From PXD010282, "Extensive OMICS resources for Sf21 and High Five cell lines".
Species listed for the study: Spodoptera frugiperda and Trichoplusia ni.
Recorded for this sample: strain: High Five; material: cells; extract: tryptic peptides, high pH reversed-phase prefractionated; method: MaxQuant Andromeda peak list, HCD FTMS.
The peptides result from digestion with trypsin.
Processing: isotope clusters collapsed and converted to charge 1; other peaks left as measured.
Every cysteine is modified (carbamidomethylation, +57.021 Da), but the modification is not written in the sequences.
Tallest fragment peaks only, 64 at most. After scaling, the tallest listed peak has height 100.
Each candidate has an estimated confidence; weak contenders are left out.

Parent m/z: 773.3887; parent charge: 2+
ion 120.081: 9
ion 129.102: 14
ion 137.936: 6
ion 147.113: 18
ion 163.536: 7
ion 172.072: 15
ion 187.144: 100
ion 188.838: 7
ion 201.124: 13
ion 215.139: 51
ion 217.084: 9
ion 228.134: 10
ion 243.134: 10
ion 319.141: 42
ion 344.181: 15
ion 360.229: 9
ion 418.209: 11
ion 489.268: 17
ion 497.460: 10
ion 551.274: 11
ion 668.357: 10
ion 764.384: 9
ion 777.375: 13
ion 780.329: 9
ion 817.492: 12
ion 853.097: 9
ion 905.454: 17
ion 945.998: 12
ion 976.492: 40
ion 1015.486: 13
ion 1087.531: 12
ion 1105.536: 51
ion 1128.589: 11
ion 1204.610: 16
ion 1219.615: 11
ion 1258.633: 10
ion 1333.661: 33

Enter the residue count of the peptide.
The peptide is 13 residues long.

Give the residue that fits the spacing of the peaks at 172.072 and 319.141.
That is a gap of 147.069, so it matches phenylalanine (F) (residue mass 147.068).

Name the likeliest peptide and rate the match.
1) (carb)-QFVIHTPDFEAAK 90%

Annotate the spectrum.
147.113 y1 +K, 777.375 y7, 1015.486 y9 +HT, 172.072 b1 +(carb)-Q, 319.141 b2 +F, 418.209 b3 +V, 668.357 b5 +IH, 129.102 y1-H2O, 201.124 y2-NH3, 764.384 parent-H2O++, 360.229 int(FVI), 120.081 F immonium

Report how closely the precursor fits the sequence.
Against the calculated m/z of 773.3884, the error is +0.3 ppm.